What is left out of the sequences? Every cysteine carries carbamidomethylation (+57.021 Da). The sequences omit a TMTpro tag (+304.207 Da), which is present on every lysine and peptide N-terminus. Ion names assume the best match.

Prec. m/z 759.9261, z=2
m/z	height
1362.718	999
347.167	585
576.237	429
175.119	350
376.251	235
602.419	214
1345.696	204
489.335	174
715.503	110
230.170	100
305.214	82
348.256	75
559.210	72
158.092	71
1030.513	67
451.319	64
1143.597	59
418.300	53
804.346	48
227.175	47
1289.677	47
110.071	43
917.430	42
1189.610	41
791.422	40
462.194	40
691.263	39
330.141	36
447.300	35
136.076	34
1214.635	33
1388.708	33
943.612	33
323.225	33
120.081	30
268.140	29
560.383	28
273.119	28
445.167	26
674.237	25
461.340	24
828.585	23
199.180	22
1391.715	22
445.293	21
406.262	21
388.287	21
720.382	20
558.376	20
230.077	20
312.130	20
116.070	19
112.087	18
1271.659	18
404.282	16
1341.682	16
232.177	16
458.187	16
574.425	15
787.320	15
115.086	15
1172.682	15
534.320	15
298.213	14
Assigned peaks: immonium R-NH3 at 112.087, y1-NH3 at 158.092, y1 at 175.119, internal-IL-CO at 199.180, internal-IL at 227.175, internal-DN at 230.077, y2-NH3 at 273.119, whole tag at 305.214, y3-NH3 at 330.141, y3 at 347.167, a1 at 348.256, b1 at 376.251, y4-NH3 at 445.167, internal-LDND at 458.187, a2 at 461.340, y4 at 462.194, b2 at 489.335, y5-NH3 at 559.210, a3 at 574.425, y5 at 576.237, b3 at 602.419, y6-NH3 at 674.237, y6 at 691.263, b4 at 715.503, y7-NH3 at 787.320, y7 at 804.346, b5 at 828.585, y8 at 917.430, b6 at 943.612, y9 at 1030.513, y10 at 1143.597, b8 at 1172.682
Leading candidate: AILILDNDGDR
Certainty: very strong
Modified residues: only the fixed ones | Molecular formula: C59[13C]7H112N16[15N]2O22 | Monoisotopic mass: 1517.8374 Da | Precursor mass error: +0.2 ppm | Cleavages seen: 9 of 10 | Protein: Coatomer subunit zeta-1 (Copz1, P61924) | Location: 15-25 | Organism: Mus musculus | Observed mass: 1517.838 Da

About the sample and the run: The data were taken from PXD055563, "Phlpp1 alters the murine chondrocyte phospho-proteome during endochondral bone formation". Sampled organism(s): Mus musculus. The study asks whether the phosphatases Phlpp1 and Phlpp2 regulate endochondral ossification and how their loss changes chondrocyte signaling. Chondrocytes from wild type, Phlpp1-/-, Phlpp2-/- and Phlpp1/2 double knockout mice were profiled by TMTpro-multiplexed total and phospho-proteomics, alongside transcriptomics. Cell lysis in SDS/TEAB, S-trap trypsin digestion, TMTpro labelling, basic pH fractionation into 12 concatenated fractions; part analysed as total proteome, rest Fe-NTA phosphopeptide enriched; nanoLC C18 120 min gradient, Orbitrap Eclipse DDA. Recorded for this sample: material: chondrocytes; extract: total protein (unenriched); fraction: 04. Peptides were produced with trypsin as the protease.